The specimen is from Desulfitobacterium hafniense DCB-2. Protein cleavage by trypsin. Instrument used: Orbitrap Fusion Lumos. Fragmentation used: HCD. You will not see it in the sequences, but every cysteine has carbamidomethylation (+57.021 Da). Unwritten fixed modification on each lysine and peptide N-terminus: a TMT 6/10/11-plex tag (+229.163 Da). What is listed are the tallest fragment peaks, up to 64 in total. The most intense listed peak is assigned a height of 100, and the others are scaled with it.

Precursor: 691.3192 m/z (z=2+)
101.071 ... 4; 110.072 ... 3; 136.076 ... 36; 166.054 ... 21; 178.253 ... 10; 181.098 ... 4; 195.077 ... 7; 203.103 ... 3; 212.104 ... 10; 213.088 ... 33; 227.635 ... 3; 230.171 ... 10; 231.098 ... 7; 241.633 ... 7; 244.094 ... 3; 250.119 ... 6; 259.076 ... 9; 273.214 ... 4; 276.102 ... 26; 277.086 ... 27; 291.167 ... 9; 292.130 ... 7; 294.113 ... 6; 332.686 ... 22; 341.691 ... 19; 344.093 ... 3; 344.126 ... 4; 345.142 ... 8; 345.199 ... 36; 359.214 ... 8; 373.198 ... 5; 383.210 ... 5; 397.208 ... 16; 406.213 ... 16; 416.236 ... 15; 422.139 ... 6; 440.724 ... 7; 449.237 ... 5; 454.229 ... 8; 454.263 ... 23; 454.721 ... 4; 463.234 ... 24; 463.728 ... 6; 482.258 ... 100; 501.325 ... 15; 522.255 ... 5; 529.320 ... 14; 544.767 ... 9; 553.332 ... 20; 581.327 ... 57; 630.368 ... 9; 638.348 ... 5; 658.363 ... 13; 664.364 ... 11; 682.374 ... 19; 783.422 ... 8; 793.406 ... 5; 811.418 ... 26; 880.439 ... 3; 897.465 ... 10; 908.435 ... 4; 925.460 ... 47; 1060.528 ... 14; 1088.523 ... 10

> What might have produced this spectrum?
  DHVTENYQM(+15.99) 0.99

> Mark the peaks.
166.054 -> y1, 294.113 -> y2, 345.199 -> b1, 482.258 -> b2, 581.327 -> b3, 682.374 -> b4, 341.691 -> b4²⁺, 811.418 -> b5, 406.213 -> b5²⁺, 925.460 -> b6, 463.234 -> b6²⁺, 1088.523 -> b7, 544.767 -> b7²⁺, 276.102 -> y2-H2O, 277.086 -> y2-NH3, 664.364 -> b4-H2O, 332.686 -> b4-H2O²⁺, 793.406 -> b5-H2O, 397.208 -> b5-H2O²⁺, 908.435 -> b6-NH3, 454.229 -> b6-H2O²⁺, 454.721 -> b6-NH3²⁺, 454.263 -> a2, 553.332 -> a3, 783.422 -> a5, 897.465 -> a6, 1060.528 -> a7, 203.103 -> internal-TE-CO, 213.088 -> internal-TE-H2O, 231.098 -> internal-TE, 244.094 -> internal-EN, 292.130 -> internal-YQ, 345.142 -> internal-TEN, 101.071 -> immonium Q, 110.072 -> immonium H, 136.076 -> immonium Y, 230.171 -> tag ion

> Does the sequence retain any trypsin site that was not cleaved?
Zero missed sites.

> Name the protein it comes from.
Hydrogen:quinone oxidoreductase (Dhaf_2742, B8FWF6), residues 441 to 449.